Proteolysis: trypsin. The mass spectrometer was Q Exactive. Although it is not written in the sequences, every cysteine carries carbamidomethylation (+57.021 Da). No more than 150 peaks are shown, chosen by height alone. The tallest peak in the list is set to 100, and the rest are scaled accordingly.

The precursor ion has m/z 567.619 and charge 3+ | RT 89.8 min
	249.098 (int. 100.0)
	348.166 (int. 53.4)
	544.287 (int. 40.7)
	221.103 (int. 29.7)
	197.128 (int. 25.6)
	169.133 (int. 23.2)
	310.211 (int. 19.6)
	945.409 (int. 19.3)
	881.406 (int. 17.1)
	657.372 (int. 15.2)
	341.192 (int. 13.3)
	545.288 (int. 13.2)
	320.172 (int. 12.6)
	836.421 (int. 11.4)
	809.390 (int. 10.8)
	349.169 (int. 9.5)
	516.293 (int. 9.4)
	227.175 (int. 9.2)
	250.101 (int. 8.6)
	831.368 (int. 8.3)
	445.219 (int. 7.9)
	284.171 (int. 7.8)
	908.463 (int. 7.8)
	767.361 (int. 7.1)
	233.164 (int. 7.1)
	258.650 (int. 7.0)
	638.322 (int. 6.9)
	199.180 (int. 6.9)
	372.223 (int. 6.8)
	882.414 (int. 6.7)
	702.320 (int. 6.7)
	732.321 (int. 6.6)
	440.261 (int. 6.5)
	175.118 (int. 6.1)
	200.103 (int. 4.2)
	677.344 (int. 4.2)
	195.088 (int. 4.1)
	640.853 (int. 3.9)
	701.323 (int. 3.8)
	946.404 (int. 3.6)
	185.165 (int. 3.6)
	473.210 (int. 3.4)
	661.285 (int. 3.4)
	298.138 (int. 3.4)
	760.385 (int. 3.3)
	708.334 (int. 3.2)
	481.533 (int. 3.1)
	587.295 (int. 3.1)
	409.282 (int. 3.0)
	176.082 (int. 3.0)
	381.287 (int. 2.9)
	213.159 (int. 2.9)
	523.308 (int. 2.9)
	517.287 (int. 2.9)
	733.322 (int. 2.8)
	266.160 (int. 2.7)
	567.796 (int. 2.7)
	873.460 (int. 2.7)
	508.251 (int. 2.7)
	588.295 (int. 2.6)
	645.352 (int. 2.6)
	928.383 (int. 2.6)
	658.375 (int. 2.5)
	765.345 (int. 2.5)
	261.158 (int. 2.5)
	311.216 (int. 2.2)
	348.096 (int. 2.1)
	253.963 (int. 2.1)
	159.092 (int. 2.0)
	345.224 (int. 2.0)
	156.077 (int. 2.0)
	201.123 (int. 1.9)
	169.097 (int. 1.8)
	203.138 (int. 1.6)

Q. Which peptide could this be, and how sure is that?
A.
#1 [Gln->pyro-Glu]-QHVPVLVNEDM[Oxidation]VGHK - 99%

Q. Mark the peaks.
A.
m/z 169.13: VP-CO internal
m/z 185.17: VL-CO internal
m/z 195.09: GH internal
m/z 197.13: VP internal
m/z 213.16: VL internal
m/z 221.10: a2
m/z 249.10: b2
m/z 250.10: b2 iso1
m/z 266.16: y2-H2O
m/z 284.17: y2
m/z 310.21: PVL internal
m/z 311.22: PVL internal iso1
m/z 320.17: a3
m/z 341.19: y3
m/z 348.17: b3
m/z 349.17: b3 iso1
m/z 409.28: VPVL internal
m/z 440.26: y4
m/z 445.22: b4
m/z 473.21: y8^2
m/z 516.29: a5
m/z 544.29: b5
m/z 545.29: b5 iso1
m/z 587.30: y5
m/z 638.32: y6-CH4SO
m/z 657.37: b6
m/z 658.38: b6 iso1
m/z 677.34: y12^2
m/z 702.32: y6
m/z 831.37: y7
m/z 881.41: y8-CH4SO
m/z 882.41: y8-CH4SO iso1
m/z 928.38: y8-NH3
m/z 945.41: y8
m/z 946.40: y8 iso1

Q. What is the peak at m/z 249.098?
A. The annotation at m/z 249.098 is b2, which stands for the first 2 residues (QH), charge 1+.

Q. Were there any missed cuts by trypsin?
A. The peptide contains none.

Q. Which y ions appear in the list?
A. y2, y3, y4, y5, y6, y7, y8 and y12.

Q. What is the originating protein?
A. Small ribosomal subunit protein uS19 (rpsS, Q9HWD9), residues 56 to 70.